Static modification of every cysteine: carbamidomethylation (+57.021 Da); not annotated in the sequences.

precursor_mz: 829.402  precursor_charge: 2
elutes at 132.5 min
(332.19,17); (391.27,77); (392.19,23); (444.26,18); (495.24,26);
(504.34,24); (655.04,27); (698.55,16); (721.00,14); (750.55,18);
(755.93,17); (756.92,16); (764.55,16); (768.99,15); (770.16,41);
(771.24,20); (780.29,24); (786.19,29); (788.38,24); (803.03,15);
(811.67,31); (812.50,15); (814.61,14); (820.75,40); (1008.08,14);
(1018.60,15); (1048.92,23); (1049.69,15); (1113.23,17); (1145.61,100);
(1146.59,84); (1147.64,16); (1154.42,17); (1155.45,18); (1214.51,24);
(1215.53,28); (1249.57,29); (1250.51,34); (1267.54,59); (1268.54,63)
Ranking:
1. N[+0.9840]FSYPICEAALPKF (prob. 0.80)
Precursor neutral mass: 1656.789 Da
Marked peaks: 391.27 -> y3, 504.34 -> y4, 1145.61 -> y10, 655.04 -> y11^2+, 698.55 -> y12^2+, 1154.42 -> b10, 1267.54 -> b11, 332.19 -> b3-H2O, 495.24 -> b4-H2O, 1249.57 -> b11-H2O, 1250.51 -> b11-NH3, 820.75 -> p-H2O^2+, 392.19 -> y3 isotope, 1146.59 -> y10 isotope

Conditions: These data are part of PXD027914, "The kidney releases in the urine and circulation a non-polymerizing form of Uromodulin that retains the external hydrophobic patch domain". The sample was taken from Homo sapiens. Enzymatic digestion was performed using chymotrypsin. Fragmentation: CID. The fragment scans are low resolution (about ±0.5 m/z).